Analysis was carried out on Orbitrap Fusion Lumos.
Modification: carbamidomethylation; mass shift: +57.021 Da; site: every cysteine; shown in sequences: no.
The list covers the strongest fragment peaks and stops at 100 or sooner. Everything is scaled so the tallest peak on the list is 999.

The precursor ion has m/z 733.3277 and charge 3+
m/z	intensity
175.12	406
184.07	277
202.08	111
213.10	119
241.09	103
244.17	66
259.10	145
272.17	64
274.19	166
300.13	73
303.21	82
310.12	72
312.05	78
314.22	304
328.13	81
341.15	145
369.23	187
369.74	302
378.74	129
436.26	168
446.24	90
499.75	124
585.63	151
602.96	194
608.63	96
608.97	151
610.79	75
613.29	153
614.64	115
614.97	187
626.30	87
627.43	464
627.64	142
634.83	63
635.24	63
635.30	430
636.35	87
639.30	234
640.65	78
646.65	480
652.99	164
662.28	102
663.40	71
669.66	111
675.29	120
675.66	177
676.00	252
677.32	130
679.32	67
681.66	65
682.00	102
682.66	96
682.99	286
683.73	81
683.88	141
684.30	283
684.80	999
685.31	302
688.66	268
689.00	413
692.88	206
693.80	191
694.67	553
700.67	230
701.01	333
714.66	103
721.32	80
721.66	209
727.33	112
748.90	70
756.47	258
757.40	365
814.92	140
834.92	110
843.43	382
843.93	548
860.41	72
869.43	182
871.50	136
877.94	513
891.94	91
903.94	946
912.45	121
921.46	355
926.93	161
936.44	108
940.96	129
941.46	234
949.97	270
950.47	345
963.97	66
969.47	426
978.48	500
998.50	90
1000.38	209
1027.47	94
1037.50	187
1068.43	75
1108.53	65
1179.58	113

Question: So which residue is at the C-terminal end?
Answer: Arginine (R).

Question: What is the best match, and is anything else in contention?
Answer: GSGGSS(ph)GDELREDDEPVKKR
Confidence in the match: secure

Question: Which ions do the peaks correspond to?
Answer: y1 = 175.12, y2 = 303.21, y5 = 627.43, y5^2 = 314.22, y6 = 756.47, y6^2 = 378.74, y7 = 871.50, y7^2 = 436.26, y10^2 = 636.35, y11^2 = 692.88, y12^2 = 757.40, y13^2 = 814.92, y14^2 = 843.43, y15^2 = 926.93, y18^2 = 1027.47, y18^3 = 685.31, b3 = 202.08, b4 = 259.10, y6-18^2 = 369.74, y11-18^2 = 683.88, y14-17^2 = 834.92, y15-98^2 = 877.94, y16-98^2 = 921.46, y17-98^2 = 949.97, y18-98^2 = 978.48, b3-18 = 184.07, b4-18 = 241.09, b5-18 = 328.13, precursor-98^3 = 700.67, precursor-18^3 = 727.33, precursor-98^3 iso1 = 701.01, y14^2 iso1 = 843.93, y17-98^2 iso1 = 950.47